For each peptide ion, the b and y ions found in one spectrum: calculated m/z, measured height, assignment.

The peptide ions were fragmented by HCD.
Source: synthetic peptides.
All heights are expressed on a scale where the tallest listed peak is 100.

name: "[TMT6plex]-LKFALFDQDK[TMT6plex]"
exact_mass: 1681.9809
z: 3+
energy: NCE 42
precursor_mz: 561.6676
mz: [309.712, 345.231, 376.276, 471.349, 491.303, 618.418, 619.361, 689.455, 734.388, 802.539, 881.457, 994.541, 1064.634]
intensity: [7, 5, 100, 98, 59, 60, 43, 65, 54, 22, 24, 4, 4]
ion: ["b3++", "b4++", "y1", "b2", "y2", "b3", "y3", "b4", "y4", "b5", "y5", "y6", "b7"]

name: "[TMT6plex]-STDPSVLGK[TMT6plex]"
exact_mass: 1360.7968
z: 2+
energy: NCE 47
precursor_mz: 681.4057
mz: [317.202, 376.276, 418.250, 433.297, 533.277, 546.381, 630.330, 645.450, 717.362, 732.482, 816.430, 829.534, 929.514]
intensity: [28, 21, 16, 38, 100, 25, 3, 6, 17, 4, 5, 19, 1]
ion: ["b1", "y1", "b2", "y2", "b3", "y3", "b4", "y4", "b5", "y5", "b6", "y6", "b7"]

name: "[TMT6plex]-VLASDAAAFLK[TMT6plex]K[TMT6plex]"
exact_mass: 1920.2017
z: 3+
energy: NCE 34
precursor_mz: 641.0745
mz: [329.239, 367.270, 376.276, 423.812, 442.323, 497.347, 513.360, 532.865, 568.384, 600.392, 603.902, 661.416, 704.932, 715.419, 733.534, 740.450, 773.474, 786.456, 796.992, 857.493, 928.530, 993.686, 1064.723, 1075.599, 1135.760]
intensity: [58, 12, 35, 19, 32, 33, 19, 24, 11, 6, 100, 11, 29, 49, 17, 44, 26, 12, 73, 11, 14, 5, 4, 3, 3]
ion: ["b1", "y2++", "y1", "y3++", "b2", "y4++", "b3", "y5++", "y6++", "b4", "y7++", "y8++", "y9++", "b5", "y2", "y10++", "b11++", "b6", "y11++", "b7", "b8", "y4", "y5", "b9", "y6"]

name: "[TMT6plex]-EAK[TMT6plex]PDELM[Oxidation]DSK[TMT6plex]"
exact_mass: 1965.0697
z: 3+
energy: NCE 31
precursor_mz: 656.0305
mz: [359.213, 376.276, 394.258, 463.308, 500.297, 564.819, 578.335, 590.292, 621.361, 694.878, 725.370, 752.392, 768.921, 795.908, 804.439, 838.454, 967.497, 1179.576]
intensity: [4, 2, 12, 22, 100, 20, 6, 3, 17, 7, 4, 23, 2, 2, 8, 3, 16, 4]
ion: ["b1", "y1", "b3++", "y2", "b5++", "b6++", "y3", "y8++", "b7++", "b8++", "y4", "b9++", "y9++", "b10++", "y10++", "y5", "y6", "y8"]

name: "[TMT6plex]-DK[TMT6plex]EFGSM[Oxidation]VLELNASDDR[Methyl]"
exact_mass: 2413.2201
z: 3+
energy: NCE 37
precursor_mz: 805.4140
mz: [189.135, 304.162, 345.197, 351.731, 416.252, 419.188, 489.787, 506.221, 518.297, 561.813, 577.258, 635.331, 684.865, 691.301, 702.455, 741.407, 804.385, 805.929, 831.498, 862.471, 919.492, 933.427, 978.566, 1035.588, 1046.511, 1113.554, 1122.620, 1145.580, 1269.655]
intensity: [69, 100, 20, 4, 26, 5, 14, 9, 19, 60, 15, 50, 26, 26, 2, 15, 31, 34, 5, 3, 3, 29, 3, 3, 22, 1, 5, 7, 1]
ion: ["y1", "y2", "b1", "b2++", "b3++", "y3", "b4++", "y4", "b5++", "b6++", "y5", "b7++", "b8++", "y6", "b2", "b9++", "y7", "b10++", "b3", "b11++", "b12++", "y8", "b4", "b5", "y9", "b16++", "b6", "y10", "b7"]

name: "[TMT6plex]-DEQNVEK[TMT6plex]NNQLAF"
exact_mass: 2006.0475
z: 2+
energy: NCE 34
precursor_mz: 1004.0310
mz: [166.086, 237.123, 345.197, 474.240, 602.298, 651.359, 708.380, 716.341, 765.402, 829.431, 885.973, 921.492, 944.452, 1063.610, 1192.652, 1291.721, 1301.710, 1405.764, 1415.753]
intensity: [2, 1, 32, 25, 14, 17, 18, 27, 47, 100, 47, 29, 19, 7, 6, 2, 2, 3, 1]
ion: ["y1", "y2", "b1", "b2", "b3", "b7++", "b8++", "b4", "b9++", "b10++", "b11++", "b12++", "b6", "y7", "y8", "y9", "b7", "y10", "b8"]